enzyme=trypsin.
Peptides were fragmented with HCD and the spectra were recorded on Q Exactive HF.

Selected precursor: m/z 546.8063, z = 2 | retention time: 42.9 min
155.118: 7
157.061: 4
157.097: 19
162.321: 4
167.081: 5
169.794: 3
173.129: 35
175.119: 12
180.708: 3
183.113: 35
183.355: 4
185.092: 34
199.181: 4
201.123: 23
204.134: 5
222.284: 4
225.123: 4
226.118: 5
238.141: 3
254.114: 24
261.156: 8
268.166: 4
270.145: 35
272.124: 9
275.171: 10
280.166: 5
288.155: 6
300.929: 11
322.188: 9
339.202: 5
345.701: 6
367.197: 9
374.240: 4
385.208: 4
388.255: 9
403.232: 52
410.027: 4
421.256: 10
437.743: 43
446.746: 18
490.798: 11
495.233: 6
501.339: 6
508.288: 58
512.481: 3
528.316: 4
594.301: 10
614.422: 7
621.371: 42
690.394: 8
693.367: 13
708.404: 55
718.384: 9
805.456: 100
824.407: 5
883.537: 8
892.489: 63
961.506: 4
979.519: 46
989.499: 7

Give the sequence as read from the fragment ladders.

Precursor m/z 546.8063 at 2+ works out to 1091.598 Da neutral mass.

y series, read from the C-terminus, starting from water plus a proton (19.018):
y1 175.119: +156.101 = R
y2 322.188: +147.069 = F
y3 421.256: +99.068 = V
y4 508.288: +87.032 = S
y5 621.371: +113.083 = L/I
y6 708.404: +87.033 = S
y7 805.456: +97.052 = P
y8 892.489: +87.033 = S
y9 979.519: +87.030 = S
Last y -> MH+ (whole peptide): 113.09 = L/I

Starting from a proton (1.007), the b series reads from the N-terminus:
b2 201.123: +200.116 = a gap, perhaps L/I + S, or T + V
b3 288.155: +87.032 = S
b4 385.208: +97.053 = P

The peptide comes out as LSSPSLSVFR, calculated mass 1091.598 Da. The ladders do not distinguish L from I.

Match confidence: confident
Fragment assignments:
ion	m/z
y7	805.456
y8	892.489
y4	508.288
y6	708.404
y7++	403.232
y9	979.519
y8-H2O++	437.743
y5	621.371
a2	173.129
b2-H2O	183.113
b3-H2O	270.145
internal SP	185.092
internal SSP-H2O	254.114
b2	201.123
internal SP-CO	157.097
y8++	446.746
y1	175.119
y3	421.256
b4-H2O	367.197
internal SSP	272.124
y2	322.188
y6-H2O	690.394
y6-H2O++	345.701
b3	288.155
internal SP-H2O	167.081
b4	385.208
y9-H2O	961.506